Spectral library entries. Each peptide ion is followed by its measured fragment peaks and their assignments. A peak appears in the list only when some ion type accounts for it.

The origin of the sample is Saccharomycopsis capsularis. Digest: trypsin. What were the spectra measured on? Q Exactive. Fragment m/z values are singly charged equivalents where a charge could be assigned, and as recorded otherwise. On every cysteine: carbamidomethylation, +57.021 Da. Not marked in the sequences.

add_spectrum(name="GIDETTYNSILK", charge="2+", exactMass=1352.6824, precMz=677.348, mz_array=[102.055, 129.101, 130.086, 136.075, 143.117, 147.112, 171.112, 173.127, 201.123, 202.081, 217.081, 229.118, 237.122, 242.184, 245.075, 260.195, 265.118, 268.127, 278.112, 286.138, 297.153, 315.164, 328.112, 346.124, 365.144, 373.280, 379.158, 460.311, 498.214, 574.354, 737.415, 838.460, 922.481, 939.509, 1183.574], intensity_array=[22, 78, 72, 107, 999, 146, 284, 13, 20, 12, 117, 23, 27, 22, 211, 106, 23, 18, 51, 189, 21, 34, 37, 68, 16, 14, 16, 56, 15, 76, 146, 176, 11, 189, 96], ion=["imm(E)", "y1-H2O", "y1-NH3", "imm(Y)", "a2", "y1", "b2", "int. SI-CO", "int. SI", "int. NS", "int. DE-CO", "int. ID", "int. TY-CO", "y2-H2O", "int. DE", "y2", "int. TY", "b3-H2O", "int. YN", "b3", "int. NSI-H2O", "int. NSI", "int. DET-H2O", "int. DET", "int. YNS", "y3", "int. TYN", "y4", "b5-H2O", "y5", "y6", "y7", "y8-NH3", "y8", "y10"])
Confidence: firm, 99%

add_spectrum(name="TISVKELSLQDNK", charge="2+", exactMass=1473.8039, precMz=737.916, mz_array=[102.055, 129.102, 130.086, 147.113, 261.159, 329.181, 376.186, 486.235, 486.301, 504.245, 550.324, 617.326, 640.372, 658.387, 771.463, 840.490, 858.501, 971.580, 1099.640, 1214.669], intensity_array=[39, 455, 191, 165, 468, 104, 526, 52, 908, 147, 102, 53, 76, 277, 97, 106, 999, 116, 90, 248], ion=["imm(E)", "y1-H2O", "y1-NH3", "y1", "y2", "int. SLQ", "y3", "y4-H2O", "b9++", "y4", "b10++", "y5", "b6-H2O", "b6", "b7", "b8-H2O", "b8", "b9", "b10", "b11"])
Confidence: good, 90%

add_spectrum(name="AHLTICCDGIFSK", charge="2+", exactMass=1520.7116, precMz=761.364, mz_array=[110.071, 120.080, 129.102, 130.086, 133.043, 147.112, 181.108, 209.102, 215.136, 216.133, 223.153, 234.143, 251.150, 274.120, 304.175, 322.185, 333.083, 381.211, 405.222, 423.235, 436.093, 493.114, 518.303, 551.314, 986.394, 1099.478, 1200.537], intensity_array=[180, 193, 167, 57, 19, 105, 163, 999, 17, 38, 34, 120, 34, 14, 28, 372, 26, 106, 93, 34, 27, 14, 31, 97, 99, 43, 64], ion=["imm(H)", "imm(F)", "y1-H2O", "y1-NH3", "imm(C(cam))", "y1", "a2", "b2", "int. LT", "y2-H2O", "int. HL-CO", "y2", "int. HL", "int. IC", "b3-H2O", "b3", "int. CDG", "y3", "b4-H2O", "b4", "int. CCD", "int. CCDG", "b5-H2O", "y5", "y8", "y9", "y10"])
Confidence: firm, 99%

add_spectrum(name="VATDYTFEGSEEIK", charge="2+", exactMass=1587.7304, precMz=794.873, mz_array=[102.056, 120.081, 129.102, 130.086, 136.076, 143.118, 145.097, 147.113, 155.082, 171.113, 173.092, 189.087, 199.071, 217.082, 221.128, 237.123, 247.108, 249.124, 251.102, 260.197, 265.119, 270.109, 272.160, 277.118, 279.098, 288.118, 334.140, 362.133, 369.175, 371.229, 378.164, 380.144, 387.183, 389.242, 403.145, 605.310, 662.333, 773.364, 791.376, 938.443, 1039.497, 1202.551, 1317.569, 1418.606], intensity_array=[62, 140, 190, 164, 757, 780, 77, 251, 96, 999, 137, 133, 108, 319, 62, 78, 62, 93, 108, 258, 74, 174, 160, 76, 85, 170, 74, 147, 139, 61, 79, 149, 187, 51, 87, 118, 587, 59, 387, 714, 810, 281, 63, 83], ion=["imm(E)", "imm(F)", "y1-H2O", "y1-NH3", "imm(Y)", "a2", "int. AT-CO", "y1", "int. AT-H2O", "b2", "int. AT", "int. TD-CO", "int. TD-H2O", "int. TD", "int. TF-CO", "int. YT-CO", "int. YT-H2O", "int. TF", "int. DY-CO", "y2", "int. YT", "int. ATD-H2O", "b3", "int. FE", "int. DY", "int. ATD", "int. FEG", "int. TDY-H2O", "b4-H2O", "y3-H2O", "int. TFE", "int. TDY", "b4", "y3", "int. EGSE", "y5", "y6", "y7-H2O", "y7", "y8", "y9", "y10", "y11", "y12"])
Confidence: firm, 99%

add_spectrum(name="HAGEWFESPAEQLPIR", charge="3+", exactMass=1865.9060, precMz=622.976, mz_array=[101.071, 102.055, 110.071, 120.081, 129.066, 141.102, 157.097, 159.091, 169.097, 175.119, 181.108, 183.149, 185.092, 209.103, 211.144, 248.114, 298.139, 329.147, 368.228, 385.255, 395.167, 498.339, 539.278, 553.248, 581.244, 609.368, 626.397, 700.319, 728.311, 755.441, 826.475, 857.353, 923.529, 926.371, 944.380, 1010.563], intensity_array=[68, 280, 248, 551, 43, 157, 57, 147, 206, 194, 62, 62, 78, 207, 59, 44, 80, 34, 93, 390, 156, 194, 34, 66, 317, 40, 292, 105, 278, 334, 322, 158, 999, 125, 58, 90], ion=["imm(Q)", "imm(E)", "imm(H)", "imm(F)", "int. AG", "int. PA-CO", "int. SP-CO", "imm(W)", "int. PA", "y1", "a2", "int. LP-CO", "int. SP", "b2", "int. LP", "b3-H2O", "int. PAE", "int. AEQ", "y3-NH3", "y3", "b4", "y4", "int. PAEQL", "a5", "b5", "y5-NH3", "y5", "a6", "b6", "y6", "y7", "b7", "y8", "b8-H2O", "b8", "y9"])
Confidence: firm, 99%